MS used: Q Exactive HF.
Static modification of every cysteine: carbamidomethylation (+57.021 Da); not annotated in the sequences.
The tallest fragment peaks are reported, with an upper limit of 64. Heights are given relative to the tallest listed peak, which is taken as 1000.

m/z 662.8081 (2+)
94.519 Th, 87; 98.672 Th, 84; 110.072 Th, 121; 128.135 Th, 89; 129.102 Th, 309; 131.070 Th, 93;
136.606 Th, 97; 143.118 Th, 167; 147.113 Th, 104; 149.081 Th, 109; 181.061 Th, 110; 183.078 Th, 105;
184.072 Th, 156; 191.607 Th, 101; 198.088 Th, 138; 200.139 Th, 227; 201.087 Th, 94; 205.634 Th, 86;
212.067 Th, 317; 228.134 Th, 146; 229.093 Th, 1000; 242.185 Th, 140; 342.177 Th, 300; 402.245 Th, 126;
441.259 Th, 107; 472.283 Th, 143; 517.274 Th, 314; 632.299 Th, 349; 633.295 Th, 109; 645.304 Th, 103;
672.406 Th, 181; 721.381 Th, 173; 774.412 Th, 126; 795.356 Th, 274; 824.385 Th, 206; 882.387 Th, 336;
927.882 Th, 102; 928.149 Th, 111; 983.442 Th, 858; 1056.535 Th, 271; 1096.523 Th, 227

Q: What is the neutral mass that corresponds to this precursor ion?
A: From (m/z − 1.00728) × 2 we get 1323.602 Da.

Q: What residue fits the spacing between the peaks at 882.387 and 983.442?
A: Here the gap is 101.055, a match for threonine (T) with its residue mass of 101.048.

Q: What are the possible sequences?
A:
#1 NNITSYN[Deamidated]DNLR	very strong

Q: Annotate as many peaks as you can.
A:
m/z 229.093: b2+
m/z 983.442: y8+
m/z 632.299: y5+
m/z 882.387: y7+
m/z 212.067: b2-NH3+
m/z 517.274: y4+
m/z 342.177: b3+
m/z 795.356: y6+
m/z 1096.523: y9+
m/z 200.139: internal-NI-CO
m/z 228.134: internal-NI
m/z 402.245: y3+
m/z 633.295: y5+ isotope

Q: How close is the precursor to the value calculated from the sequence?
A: Error in ppm: -2.9 (calculated m/z 662.8100).

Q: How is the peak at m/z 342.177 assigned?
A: The ion observed at m/z 342.177 is b3+. It represents the first 3 residues (NNI), charge 1+.

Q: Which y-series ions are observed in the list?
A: y3, y4, y5, y6, y7, y8 and y9.

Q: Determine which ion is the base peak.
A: m/z 229.093 is labelled b2+, which refers to the first 2 residues (NN), charge 1+.